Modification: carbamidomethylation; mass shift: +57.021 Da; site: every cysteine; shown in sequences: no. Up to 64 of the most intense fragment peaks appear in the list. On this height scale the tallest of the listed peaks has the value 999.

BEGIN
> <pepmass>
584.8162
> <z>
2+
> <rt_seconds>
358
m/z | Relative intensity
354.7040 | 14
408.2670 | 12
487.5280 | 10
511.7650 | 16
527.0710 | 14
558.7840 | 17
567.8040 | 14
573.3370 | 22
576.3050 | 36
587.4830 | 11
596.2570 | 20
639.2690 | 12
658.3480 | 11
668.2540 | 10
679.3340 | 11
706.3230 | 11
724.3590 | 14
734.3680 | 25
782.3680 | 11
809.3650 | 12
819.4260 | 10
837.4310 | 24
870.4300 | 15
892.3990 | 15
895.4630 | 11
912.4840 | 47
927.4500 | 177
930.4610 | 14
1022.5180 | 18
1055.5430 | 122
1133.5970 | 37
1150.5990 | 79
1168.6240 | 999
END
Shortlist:
- LKGHCQLGQK (prob. 0.99)
PTMs: only the fixed ones; Molecular formula: C49H85N17O14S; Theoretical neutral mass: 1167.6183 Da; Error: -0.4 ppm; Matched intensity: 76%; Bonds covered: 6 of 9; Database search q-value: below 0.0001; Precursor neutral mass: 1167.618 Da
What each peak is:
| m/z | ion |
|---|---|
| 511.77 | b9^2 |
| 573.34 | y5 |
| 576.31 | p-17^2 |
| 724.36 | b6 |
| 819.43 | b7-18 |
| 870.43 | y7 |
| 927.45 | y8 |
| 1022.52 | b9 |
| 1055.54 | y9 |
| 1168.62 | p |

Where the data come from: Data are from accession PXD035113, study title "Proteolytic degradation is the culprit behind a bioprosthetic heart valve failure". The sample analysed here came from Homo sapiens. The proteins were cleaved with trypsin. The experiment used maXis as its mass spectrometer.